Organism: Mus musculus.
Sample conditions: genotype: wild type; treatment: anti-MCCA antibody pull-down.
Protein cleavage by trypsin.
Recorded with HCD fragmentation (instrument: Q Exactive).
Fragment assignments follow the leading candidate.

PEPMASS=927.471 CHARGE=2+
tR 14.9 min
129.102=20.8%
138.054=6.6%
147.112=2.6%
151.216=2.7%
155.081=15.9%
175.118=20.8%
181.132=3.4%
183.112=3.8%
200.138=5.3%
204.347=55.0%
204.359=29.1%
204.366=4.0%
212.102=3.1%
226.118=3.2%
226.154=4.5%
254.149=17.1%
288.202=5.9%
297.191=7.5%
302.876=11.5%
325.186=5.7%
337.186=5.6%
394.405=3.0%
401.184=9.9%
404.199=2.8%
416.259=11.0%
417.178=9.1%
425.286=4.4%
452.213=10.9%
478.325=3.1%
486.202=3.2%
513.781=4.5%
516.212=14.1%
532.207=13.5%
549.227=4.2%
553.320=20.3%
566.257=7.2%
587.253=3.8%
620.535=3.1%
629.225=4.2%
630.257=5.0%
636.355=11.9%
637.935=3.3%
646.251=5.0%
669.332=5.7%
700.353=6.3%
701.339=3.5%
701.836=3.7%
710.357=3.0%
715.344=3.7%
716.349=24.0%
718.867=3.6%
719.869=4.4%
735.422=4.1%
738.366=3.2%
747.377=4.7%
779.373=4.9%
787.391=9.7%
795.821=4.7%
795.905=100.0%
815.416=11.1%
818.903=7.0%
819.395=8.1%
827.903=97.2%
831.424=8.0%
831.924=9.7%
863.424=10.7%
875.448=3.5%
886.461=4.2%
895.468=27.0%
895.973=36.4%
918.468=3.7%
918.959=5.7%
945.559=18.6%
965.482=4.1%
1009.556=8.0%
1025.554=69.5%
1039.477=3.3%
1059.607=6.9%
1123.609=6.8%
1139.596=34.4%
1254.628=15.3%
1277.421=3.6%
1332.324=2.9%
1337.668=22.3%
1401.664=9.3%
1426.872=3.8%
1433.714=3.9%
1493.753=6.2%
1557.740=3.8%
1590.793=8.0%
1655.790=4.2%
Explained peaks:
mz,ion
175.118,y1
183.112,b2-NH3
200.138,b2
226.118,int APG
254.149,int PGV
288.202,y2
297.191,b3
325.186,int NPL
337.186,b4-NH3
401.184,int PGVM[+15.9949]
416.259,y3
516.212,int PGVM[+15.9949]D
553.320,y4
630.257,int PGVM[+15.9949]DN
669.332,y11-CH4SO(2+)
701.339,y11(2+)
701.836,y11(2+) M+1
715.344,b7
716.349,y5
747.377,y13-CH4SO(2+)
779.373,y13(2+)
795.905,y14-CH4SO(2+)
815.416,y6
818.903,y14-H2O(2+)
819.395,y14-NH3(2+)
827.903,y14(2+)
831.424,y15-CH4SO(2+)
831.924,y15-CH4SO(2+) M+1
863.424,y15(2+)
895.468,prec-CH4SO(2+)
895.973,prec-CH4SO(2+) M+1
918.468,prec-H2O(2+)
918.959,prec-NH3(2+)
1025.554,y8
1139.596,y9
1254.628,y10
1337.668,y11-CH4SO
1401.664,y11
1493.753,y13-CH4SO
1557.740,y13
1590.793,y14-CH4SO
Top candidate: KAPGVM[+15.9949]DNPLVM[+31.9898]HQLR (fairly high, 90%)
PTMs: oxidation on M6 and dioxidation on M12 | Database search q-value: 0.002 | Protein match: Myosin-6 (Myh6, Q02566) | Location: 681-696